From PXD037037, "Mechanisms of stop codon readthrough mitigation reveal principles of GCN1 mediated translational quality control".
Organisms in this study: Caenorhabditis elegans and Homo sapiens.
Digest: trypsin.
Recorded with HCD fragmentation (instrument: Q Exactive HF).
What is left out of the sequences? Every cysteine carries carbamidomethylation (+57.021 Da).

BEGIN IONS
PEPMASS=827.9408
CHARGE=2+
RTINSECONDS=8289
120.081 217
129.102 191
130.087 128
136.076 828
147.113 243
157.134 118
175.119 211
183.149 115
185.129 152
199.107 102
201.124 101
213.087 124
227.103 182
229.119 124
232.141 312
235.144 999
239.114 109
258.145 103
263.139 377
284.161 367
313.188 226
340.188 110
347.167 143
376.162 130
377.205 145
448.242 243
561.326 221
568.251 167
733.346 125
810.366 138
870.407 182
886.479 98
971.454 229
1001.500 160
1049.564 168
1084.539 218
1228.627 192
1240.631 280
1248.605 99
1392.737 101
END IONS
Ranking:
1. STLLGVLTHSALDDGR (0.98)
Modifications: none
Elemental formula: C70H119N21O25
Error: -0.9 ppm
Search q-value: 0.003
From protein: GTP-binding protein cgp-1 (cgp-1, Q18905)
Location: 154-169
Precursor neutral mass: 1653.867 Da
Peaks accounted for: {"175.119": "y1", "232.141": "y2", "347.167": "y3", "733.346": "y7", "870.407": "y8", "971.454": "y9", "1084.539": "y10", "1240.631": "y12", "284.161": "b3-H2O"}
Likely co-fragmented peptide: YVETLNNFIIATEK (2+, m/z 827.94): y1 147.113, b2 263.139, y3 377.205, y4 448.242, y5 561.326, y9 1049.564, y12 1392.737